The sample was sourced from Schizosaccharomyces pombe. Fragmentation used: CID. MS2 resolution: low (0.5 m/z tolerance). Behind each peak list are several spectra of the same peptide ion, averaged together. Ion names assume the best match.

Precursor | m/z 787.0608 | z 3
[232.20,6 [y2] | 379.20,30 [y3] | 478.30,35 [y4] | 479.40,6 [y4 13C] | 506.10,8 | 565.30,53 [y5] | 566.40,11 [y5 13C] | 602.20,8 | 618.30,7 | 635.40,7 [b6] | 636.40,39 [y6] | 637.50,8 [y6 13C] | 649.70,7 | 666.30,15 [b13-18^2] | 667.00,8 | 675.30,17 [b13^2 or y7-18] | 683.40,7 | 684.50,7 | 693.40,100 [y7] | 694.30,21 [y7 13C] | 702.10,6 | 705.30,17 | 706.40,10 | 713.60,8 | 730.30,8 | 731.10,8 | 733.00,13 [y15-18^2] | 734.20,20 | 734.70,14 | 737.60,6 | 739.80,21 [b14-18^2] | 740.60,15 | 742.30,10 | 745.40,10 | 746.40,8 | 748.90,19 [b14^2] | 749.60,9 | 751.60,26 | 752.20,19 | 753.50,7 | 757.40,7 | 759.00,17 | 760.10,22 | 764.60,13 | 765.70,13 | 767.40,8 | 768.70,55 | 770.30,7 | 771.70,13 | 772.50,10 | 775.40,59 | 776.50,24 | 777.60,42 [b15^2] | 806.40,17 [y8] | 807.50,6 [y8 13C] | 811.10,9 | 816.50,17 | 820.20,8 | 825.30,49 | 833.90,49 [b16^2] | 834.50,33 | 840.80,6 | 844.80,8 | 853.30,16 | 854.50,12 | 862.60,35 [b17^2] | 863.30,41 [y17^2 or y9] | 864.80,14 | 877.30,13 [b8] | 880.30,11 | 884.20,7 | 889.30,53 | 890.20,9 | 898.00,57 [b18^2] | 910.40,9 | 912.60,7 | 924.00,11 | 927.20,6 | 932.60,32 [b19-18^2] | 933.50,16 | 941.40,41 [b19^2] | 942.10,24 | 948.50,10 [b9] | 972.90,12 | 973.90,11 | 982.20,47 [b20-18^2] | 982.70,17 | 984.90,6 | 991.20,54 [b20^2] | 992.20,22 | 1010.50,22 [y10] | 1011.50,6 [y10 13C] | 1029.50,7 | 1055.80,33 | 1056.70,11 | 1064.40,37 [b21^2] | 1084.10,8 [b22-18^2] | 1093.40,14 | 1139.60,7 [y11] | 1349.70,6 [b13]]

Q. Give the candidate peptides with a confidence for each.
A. SPEHALEIANGTEFGLGASVFGR, probability 99%

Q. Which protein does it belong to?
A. Putative aldehyde dehydrogenase-like protein C21C3 (SPBC21C3.15c, Q9P7K9), residues 387 to 409.